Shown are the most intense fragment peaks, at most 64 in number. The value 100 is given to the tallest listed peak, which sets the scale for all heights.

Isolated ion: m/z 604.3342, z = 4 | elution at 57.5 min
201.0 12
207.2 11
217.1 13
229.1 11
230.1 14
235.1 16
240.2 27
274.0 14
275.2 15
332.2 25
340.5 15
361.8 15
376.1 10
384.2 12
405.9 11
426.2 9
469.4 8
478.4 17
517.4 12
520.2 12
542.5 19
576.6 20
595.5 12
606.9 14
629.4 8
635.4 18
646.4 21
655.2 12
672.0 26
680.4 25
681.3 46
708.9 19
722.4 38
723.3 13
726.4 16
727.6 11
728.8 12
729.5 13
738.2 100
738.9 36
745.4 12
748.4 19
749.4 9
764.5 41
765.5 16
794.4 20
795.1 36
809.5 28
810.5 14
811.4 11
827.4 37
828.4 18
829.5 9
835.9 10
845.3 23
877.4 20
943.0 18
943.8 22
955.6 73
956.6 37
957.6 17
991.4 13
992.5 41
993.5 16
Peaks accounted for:
275.2 y2
517.4 y4
646.4 y5
745.4 y6
955.6 y8
478.4 y8++
542.5 y9++
606.9 y10++
680.4 y11++
738.2 y12++
794.4 y13++
845.3 y14++
943.0 y16++
274.0 b3
726.4 b7
827.4 b8
384.2 b4-H2O
809.5 b8-H2O
629.4 y5-NH3 or y16+++
810.5 b8-H2O isotope
828.4 b8 isotope
956.6 y8 isotope
Best candidate: GDTQKPVTLDFEKPLVELEKK 99%
Mods: none
Error: -1.1 ppm
Share of listed intensity explained: 42%
Bonds covered: 13 of 20
Neutral mass: 2413.308 Da

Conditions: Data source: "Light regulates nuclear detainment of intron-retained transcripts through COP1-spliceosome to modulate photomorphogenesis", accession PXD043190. The origin of the sample is Arabidopsis thaliana. Peptides were produced with trypsin as the protease. Mass spectrometer Orbitrap Fusion, fragmentation HCD. MS2 resolution: low (0.5 m/z tolerance).